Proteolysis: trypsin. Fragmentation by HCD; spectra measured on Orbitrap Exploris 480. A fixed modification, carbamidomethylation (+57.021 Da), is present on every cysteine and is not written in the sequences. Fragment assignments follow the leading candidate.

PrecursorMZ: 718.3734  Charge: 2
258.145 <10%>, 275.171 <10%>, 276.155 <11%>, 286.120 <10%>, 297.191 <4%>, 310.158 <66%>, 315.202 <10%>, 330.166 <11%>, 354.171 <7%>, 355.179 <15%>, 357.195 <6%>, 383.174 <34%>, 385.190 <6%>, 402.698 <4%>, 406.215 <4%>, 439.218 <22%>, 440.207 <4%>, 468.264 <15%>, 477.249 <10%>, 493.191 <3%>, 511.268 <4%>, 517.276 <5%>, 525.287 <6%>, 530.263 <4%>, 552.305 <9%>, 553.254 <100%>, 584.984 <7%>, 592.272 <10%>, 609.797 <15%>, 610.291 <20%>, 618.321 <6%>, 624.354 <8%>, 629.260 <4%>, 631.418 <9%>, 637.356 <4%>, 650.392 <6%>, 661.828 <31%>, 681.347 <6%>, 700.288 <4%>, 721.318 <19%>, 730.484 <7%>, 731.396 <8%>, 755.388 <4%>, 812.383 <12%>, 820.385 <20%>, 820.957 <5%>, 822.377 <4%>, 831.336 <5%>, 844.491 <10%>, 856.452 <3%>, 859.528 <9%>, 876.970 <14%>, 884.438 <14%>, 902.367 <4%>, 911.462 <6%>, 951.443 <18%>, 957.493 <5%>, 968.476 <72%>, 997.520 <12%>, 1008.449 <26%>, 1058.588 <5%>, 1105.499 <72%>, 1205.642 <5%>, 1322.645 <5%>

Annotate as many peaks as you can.
276.155: y2 +EK, 439.218: y3 +Y, 552.305: y4 +I, 681.347: y5 +E, 812.383: y6 +M, 911.462: y7 +V, 968.476: y8 +G, 1322.645: y9 +K[Biotin], 661.828: y9++, 468.264: b2 +IK[Biotin], 525.287: b3 +G, 624.354: b4 +V, 755.388: b5 +M, 884.438: b6 +E, 997.520: b7 +I, 258.145: y2-H2O, 951.443: y8-NH3, 511.268: int. K[Biotin]GV

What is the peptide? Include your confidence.
IK[Biotin]GVMEIYEK, good

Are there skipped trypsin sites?
No missed cleavages.

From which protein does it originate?
succinate dehydrogenase (BHS09_17420, A0AAE6KSW7), residues 338 to 347; the same sequence is also encoded elsewhere (other genes: 1).

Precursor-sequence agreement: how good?
theoretical_mz=718.3698; error=+5.0 ppm.